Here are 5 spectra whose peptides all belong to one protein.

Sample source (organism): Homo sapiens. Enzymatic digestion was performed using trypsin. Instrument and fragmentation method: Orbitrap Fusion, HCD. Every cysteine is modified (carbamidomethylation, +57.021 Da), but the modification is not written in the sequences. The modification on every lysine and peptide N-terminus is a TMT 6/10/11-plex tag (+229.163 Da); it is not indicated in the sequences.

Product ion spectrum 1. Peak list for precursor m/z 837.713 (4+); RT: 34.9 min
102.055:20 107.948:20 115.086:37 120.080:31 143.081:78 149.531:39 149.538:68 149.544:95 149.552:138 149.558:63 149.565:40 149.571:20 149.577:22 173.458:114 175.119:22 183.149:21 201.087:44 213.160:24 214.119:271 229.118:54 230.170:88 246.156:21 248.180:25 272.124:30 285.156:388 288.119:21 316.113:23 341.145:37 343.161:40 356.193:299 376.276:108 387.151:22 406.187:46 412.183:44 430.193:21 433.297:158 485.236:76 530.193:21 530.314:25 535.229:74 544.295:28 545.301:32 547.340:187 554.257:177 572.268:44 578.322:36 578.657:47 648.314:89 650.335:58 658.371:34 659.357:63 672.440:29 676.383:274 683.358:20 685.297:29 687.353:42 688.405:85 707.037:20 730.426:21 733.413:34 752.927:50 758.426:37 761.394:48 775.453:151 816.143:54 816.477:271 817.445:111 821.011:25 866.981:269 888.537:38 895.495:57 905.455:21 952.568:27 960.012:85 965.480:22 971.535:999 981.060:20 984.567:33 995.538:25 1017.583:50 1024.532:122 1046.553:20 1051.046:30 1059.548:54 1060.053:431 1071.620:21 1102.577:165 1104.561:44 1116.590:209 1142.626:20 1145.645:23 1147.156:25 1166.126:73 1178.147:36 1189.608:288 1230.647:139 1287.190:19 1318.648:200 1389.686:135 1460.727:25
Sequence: SGFEPASLKEEVGEEAIVELVENGK 99%
Peak labels:
102.055 Imm-E
120.080 Imm-F
230.170 cleaved tag
316.113 int GEE
343.161 int VEN
376.276 y1
387.151 int GEEA
433.297 y2
530.314 y3-NH3
547.340 y3
650.335 b4
658.371 y4-H2O
659.357 y4-NH3
676.383 y4
688.405 b9^2
752.927 b10^2
758.426 y5-NH3
775.453 y5
817.445 b11^2
866.981 b12^2
888.537 y6
895.495 b13^2
905.455 b7
960.012 b14^2
1017.583 y7
1024.532 b15^2
1051.046 b16-H2O^2
1060.053 b16^2
1116.590 b17^2
1166.126 b18^2
1230.647 b19^2
1287.190 b20^2

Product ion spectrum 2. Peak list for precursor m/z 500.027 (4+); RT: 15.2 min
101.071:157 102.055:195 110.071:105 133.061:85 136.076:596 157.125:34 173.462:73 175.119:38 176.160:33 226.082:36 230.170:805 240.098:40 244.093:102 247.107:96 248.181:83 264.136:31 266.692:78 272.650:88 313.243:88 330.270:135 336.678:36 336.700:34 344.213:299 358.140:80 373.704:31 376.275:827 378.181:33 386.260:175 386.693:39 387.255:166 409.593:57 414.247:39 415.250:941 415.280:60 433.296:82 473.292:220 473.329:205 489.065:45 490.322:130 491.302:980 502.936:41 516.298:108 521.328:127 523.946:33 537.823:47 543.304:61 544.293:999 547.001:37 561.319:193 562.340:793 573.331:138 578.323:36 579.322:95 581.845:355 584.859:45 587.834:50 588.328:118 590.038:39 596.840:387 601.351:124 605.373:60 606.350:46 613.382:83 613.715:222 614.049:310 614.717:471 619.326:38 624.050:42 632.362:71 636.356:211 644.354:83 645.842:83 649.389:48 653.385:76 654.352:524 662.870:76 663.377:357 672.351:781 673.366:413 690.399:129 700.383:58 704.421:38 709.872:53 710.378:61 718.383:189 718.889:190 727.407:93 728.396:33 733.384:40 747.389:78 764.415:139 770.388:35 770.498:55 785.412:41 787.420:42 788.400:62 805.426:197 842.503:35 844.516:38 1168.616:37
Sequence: NAEQYKDQADK 99%
Peak labels:
101.071 Imm-Q
102.055 Imm-E
136.076 Imm-Y
230.170 cleaved tag
244.093 int DQ
336.700 y4-H2O^2
344.213 b1
376.275 y1
387.255 a2
415.250 b2
473.292 y2-H2O
491.302 y2
516.298 a3
521.328 int YK
544.293 b3
562.340 y3
573.331 y6-NH3^2
581.845 y6^2
587.834 b6-H2O^2
588.328 b6-NH3^2
596.840 b6^2
601.351 int KDQ
636.356 int YKD
644.354 a4
645.842 b7-NH3^2
649.389 int QYK
654.352 b7^2
663.377 y7^2
672.351 b4
673.366 y4-NH3
690.399 y4
709.872 b8-NH3^2
710.378 b8-NH3^2 isotope
718.383 b8^2
718.889 y8-NH3^2
727.407 y8^2
764.415 int QYKD
787.420 y5-H2O
788.400 y5-NH3
805.426 y5

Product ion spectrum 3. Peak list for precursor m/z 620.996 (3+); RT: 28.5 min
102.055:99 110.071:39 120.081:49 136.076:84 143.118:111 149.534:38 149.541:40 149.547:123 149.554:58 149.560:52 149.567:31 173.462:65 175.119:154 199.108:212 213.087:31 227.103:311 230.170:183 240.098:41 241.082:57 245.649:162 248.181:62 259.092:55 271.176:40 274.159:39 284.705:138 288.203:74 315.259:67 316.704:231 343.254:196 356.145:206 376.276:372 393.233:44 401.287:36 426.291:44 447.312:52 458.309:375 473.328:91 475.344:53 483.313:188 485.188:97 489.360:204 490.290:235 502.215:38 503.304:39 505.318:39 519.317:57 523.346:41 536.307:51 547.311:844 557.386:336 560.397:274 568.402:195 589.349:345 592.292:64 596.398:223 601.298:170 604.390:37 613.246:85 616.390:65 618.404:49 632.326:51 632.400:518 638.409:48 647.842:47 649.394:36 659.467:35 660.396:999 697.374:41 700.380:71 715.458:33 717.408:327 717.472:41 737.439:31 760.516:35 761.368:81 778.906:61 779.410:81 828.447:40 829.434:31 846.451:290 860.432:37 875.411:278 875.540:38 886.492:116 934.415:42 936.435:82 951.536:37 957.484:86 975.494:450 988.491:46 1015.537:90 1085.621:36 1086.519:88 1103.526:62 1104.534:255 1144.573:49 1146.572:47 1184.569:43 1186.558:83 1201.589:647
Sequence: IM(ox)GIPEEEQMGLLR 99%
Peak labels:
102.055 Imm-E
175.119 y1
199.108 int PE-CO
227.103 int PE
230.170 cleaved tag
241.082 int EE-H2O
259.092 int EE
271.176 y2-NH3
288.203 y2
315.259 a1
343.254 b1
356.145 int PEE
401.287 y3
426.291 b2-CH4SO
458.309 y4
483.313 b3-CH4SO
485.188 int PEEE
490.290 b2
519.317 a3
547.311 b3
589.349 y5
592.292 y10-H2O^2
596.398 b4-CH4SO
601.298 y10^2
613.246 int PEEEQ
632.400 a4
660.396 b4
700.380 y6-NH3
717.408 y6
828.447 y7-H2O
846.451 y7
886.492 b6
951.536 b7-CH4SO
957.484 y8-H2O
975.494 y8
1015.537 b7
1086.519 y9-H2O
1104.534 y9
1144.573 b8
1184.569 y10-NH3
1201.589 y10

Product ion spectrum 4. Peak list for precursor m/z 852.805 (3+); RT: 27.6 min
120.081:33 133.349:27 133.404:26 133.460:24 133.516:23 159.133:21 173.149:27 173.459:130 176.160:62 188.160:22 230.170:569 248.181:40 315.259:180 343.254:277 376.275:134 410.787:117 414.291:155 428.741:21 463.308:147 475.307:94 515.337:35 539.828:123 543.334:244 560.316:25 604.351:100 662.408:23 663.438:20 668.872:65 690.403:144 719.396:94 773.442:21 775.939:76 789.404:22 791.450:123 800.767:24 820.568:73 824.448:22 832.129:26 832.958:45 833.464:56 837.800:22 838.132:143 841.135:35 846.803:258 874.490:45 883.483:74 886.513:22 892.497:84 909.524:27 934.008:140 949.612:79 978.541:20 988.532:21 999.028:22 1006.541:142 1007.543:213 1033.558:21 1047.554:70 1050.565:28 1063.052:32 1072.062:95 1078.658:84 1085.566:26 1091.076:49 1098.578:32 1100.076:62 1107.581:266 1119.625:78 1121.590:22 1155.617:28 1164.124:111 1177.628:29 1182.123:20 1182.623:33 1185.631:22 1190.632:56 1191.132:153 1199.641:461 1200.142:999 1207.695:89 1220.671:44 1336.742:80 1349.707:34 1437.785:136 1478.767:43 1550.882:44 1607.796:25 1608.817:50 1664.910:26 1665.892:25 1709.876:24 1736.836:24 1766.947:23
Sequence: IAEFTTNLTEEEEKSK 99%
Peak labels:
120.081 Imm-F
230.170 cleaved tag
315.259 a1
343.254 b1
376.275 y1
410.787 y3^2
414.291 b2
463.308 y2
475.307 y4^2
515.337 a3
539.828 y5^2
543.334 b3
604.351 y6^2
662.408 a4
668.872 y7^2
690.403 b4
719.396 y8^2
773.442 b5-H2O
775.939 y9^2
791.450 b5
820.568 y3
824.448 y10-NH3^2
832.958 y10^2
833.464 y10^2 isotope
846.803 parent-H2O^3
874.490 b6-H2O
883.483 y11^2
892.497 b6
934.008 y12^2
949.612 y4
978.541 a7
988.532 b7-H2O
999.028 y13-NH3^2
1006.541 b7
1007.543 y13^2
1047.554 b14^2
1063.052 y14-H2O^2
1072.062 y14^2
1078.658 y5
1091.076 b15^2
1098.578 y15-H2O^2
1107.581 y15^2
1119.625 b8
1207.695 y6
1220.671 b9
1336.742 y7
1349.707 b10
1437.785 y8
1478.767 b11
1550.882 y9
1607.796 b12
1664.910 y10
1736.836 b13

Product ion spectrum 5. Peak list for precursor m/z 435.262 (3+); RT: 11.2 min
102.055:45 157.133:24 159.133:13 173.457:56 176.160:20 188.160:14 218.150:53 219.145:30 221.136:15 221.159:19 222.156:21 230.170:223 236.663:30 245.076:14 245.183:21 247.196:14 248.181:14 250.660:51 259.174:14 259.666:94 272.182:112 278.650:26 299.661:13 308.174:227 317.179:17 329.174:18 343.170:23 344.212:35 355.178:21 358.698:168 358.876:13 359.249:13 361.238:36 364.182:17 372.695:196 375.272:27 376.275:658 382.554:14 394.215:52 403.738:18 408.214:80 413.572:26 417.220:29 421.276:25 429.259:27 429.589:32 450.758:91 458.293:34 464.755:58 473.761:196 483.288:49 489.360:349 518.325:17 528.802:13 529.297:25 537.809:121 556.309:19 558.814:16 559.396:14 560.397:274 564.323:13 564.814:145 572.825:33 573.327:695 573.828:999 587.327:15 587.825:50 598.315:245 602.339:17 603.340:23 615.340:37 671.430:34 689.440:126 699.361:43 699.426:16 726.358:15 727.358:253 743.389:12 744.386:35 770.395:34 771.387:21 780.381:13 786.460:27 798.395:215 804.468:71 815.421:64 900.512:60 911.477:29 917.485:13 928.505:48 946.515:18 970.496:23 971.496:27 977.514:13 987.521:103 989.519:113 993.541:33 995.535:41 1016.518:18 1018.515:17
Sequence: NRDEAIK 99%
Peak labels:
102.055 Imm-E
230.170 cleaved tag
245.076 int DE
245.183 y2^2
250.660 b2^2
299.661 b3-NH3^2
308.174 b3^2
344.212 b1
359.249 y1-NH3
364.182 b4-NH3^2
372.695 b4^2
376.275 y1
408.214 b5^2
429.259 parent-H2O^3
429.589 parent-NH3^3
464.755 b6^2
483.288 b2-NH3
489.360 y2
560.397 y3
598.315 b3-NH3
615.340 b3
671.430 y4-H2O
689.440 y4
727.358 b4-NH3
744.386 b4
786.460 y5-H2O
798.395 b5-NH3
804.468 y5
815.421 b5
900.512 a6
911.477 b6-NH3
928.505 b6

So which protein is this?
Myosin-9 (MYH9, P35579).